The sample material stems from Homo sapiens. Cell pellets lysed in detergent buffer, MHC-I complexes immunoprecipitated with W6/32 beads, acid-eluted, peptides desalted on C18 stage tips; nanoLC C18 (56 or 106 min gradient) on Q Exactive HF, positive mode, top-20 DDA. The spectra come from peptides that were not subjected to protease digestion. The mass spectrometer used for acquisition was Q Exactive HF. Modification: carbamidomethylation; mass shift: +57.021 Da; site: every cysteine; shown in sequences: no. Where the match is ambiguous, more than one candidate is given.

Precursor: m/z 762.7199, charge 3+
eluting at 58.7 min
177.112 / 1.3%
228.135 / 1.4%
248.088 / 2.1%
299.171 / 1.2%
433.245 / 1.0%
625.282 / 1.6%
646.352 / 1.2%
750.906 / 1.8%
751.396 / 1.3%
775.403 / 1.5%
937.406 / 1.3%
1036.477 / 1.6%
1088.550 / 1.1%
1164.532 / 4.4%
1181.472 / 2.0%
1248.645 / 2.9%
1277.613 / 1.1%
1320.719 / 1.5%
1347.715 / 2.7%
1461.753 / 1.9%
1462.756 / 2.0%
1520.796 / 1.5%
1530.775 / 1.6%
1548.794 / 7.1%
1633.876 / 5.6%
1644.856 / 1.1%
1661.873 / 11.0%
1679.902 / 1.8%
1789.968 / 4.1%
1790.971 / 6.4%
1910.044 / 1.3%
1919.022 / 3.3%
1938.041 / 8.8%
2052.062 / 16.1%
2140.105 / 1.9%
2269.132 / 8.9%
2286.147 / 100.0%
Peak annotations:
y5	625.282
b12	1248.645
b13	1347.715
b14	1461.753
b15	1548.794
b16	1661.873
b17	1789.968
b19	2052.062
b15-H2O	1530.775
b16-NH3	1644.856
b18-H2O	1919.022
a15	1520.796
a16	1633.876
prec	2286.147
b14 M+1	1462.756
b17 M+1	1790.971
Possible peptides: {"RGSYRGGSISVQVNSIKFDSE": "90%"}
Monoisotopic mass: 2285.1400 Da; Error: -0.9 ppm; Explained intensity: 78%; Cleavages seen: 7 of 20; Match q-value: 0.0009; Measured neutral mass: 2285.138 Da; Stretches of unproven order: R1-Q12, F18-D19, S20-E21